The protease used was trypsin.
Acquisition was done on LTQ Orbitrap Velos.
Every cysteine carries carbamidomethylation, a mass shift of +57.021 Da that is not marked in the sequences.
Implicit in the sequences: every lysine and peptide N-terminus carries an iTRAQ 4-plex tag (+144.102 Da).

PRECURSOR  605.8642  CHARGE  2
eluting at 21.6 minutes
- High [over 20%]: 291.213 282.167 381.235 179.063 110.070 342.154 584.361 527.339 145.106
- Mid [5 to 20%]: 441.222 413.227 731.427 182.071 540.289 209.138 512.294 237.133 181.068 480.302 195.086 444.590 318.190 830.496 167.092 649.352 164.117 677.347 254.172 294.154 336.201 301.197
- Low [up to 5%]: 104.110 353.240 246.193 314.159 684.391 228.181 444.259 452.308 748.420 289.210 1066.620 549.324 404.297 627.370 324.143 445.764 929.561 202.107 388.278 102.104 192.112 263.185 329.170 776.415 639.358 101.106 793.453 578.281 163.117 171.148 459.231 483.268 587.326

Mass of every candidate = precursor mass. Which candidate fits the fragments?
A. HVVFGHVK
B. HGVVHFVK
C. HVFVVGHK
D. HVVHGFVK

A = HVVFGHVK.

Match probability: 99%
Annotation: imm H 110.07, tag ion 145.11, int. GH-CO 167.09, int. GH 195.09, int. HV-CO 209.14, int. HV 237.13, a1 254.17, b1 282.17, y1 291.21, int. GHV 294.15, int. FGH 342.15, a2 353.24, b2 381.24, int. VFGH 441.22, a3 452.31, b3 480.30, y3 527.34, y4 584.36, b4 627.37, b5 684.39, y5 731.43, y6 830.50, y7 929.56